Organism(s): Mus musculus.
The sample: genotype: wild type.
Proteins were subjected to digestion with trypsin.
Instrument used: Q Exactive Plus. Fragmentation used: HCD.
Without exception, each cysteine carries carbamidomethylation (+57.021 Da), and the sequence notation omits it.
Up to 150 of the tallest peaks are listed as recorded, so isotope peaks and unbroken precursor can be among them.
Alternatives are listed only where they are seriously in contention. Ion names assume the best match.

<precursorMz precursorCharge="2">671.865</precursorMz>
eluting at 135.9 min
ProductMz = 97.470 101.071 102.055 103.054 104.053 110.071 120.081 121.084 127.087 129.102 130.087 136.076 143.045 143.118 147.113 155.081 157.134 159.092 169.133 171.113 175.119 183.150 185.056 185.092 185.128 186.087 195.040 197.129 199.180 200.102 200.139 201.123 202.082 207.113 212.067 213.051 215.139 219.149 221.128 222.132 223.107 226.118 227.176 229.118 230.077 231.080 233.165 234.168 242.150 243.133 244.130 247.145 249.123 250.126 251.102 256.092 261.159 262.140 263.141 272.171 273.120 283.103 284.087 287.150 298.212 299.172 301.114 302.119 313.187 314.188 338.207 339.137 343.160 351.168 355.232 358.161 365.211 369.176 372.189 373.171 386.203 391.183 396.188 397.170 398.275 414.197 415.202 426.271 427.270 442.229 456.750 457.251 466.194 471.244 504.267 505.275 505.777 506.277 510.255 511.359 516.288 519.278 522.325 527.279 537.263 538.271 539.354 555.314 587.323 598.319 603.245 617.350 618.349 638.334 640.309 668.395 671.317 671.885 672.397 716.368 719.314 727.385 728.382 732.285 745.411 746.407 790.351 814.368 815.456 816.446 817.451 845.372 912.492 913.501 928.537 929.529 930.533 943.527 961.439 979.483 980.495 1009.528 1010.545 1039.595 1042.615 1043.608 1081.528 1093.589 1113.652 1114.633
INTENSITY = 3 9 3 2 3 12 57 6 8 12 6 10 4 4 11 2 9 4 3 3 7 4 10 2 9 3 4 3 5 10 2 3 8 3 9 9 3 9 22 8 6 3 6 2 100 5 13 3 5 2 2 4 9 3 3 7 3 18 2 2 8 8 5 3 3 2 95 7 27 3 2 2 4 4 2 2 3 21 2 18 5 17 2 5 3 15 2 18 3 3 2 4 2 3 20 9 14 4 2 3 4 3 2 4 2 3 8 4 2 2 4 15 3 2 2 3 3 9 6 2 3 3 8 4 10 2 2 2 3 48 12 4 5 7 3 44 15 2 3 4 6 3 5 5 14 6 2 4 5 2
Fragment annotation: 147.113 y1 | 262.140 y2 | 391.183 y3 | 504.267 y4 | 617.350 y5 | 745.411 y6 | 816.446 y7 | 929.529 y8 | 1042.615 y9 | 1113.652 y10 | 230.077 b2 | 301.114 b3 | 414.197 b4 | 527.279 b5 | 598.319 b6 | 129.102 y1-H2O | 130.087 y1-NH3 | 244.130 y2-H2O | 373.171 y3-H2O | 728.382 y6-NH3 | 456.750 y8-NH3++ | 212.067 b2-H2O | 213.051 b2-NH3 | 283.103 b3-H2O | 284.087 b3-NH3 | 396.188 b4-H2O | 397.170 b4-NH3 | 510.255 b5-NH3 | 202.082 a2 | 273.120 a3 | 386.203 a4 | 157.134 internal AL-CO | 185.128 internal AL | 186.087 internal NA | 199.180 internal LL-CO | 200.102 internal AQ | 215.139 internal IQ(deam)-CO | 227.176 internal LL | 242.150 internal QL | 243.133 internal IQ(deam) | 298.212 internal ALL | 299.172 internal NAL | 313.187 internal LAQ | 355.232 internal QLI | 358.161 internal IQ(deam)D | 426.271 internal LLAQ | 471.244 internal LIQ(deam)D | 101.071 imm. Q | 231.080 b2 13C | 263.141 y2 13C | 302.119 b3 13C | 314.188 internal LAQ 13C | 415.202 b4 13C | 427.270 internal LLAQ 13C | 505.275 y4 13C | 506.277 y4 13C2 | 618.349 y5 13C | 817.451 y7 13C | 930.533 y8 13C
Possible sequences:
* DNALLAQLIQ(deam)DK | 99%
Modified residues: deamidation on Q10
Monoisotopic mass: 1341.7140 Da
Protein: Syntaxin-binding protein 1 (Stxbp1, O08599)
Position in protein: 197-208
Measured neutral mass: 1341.715 Da
Residues whose order the peaks leave open: D1-N2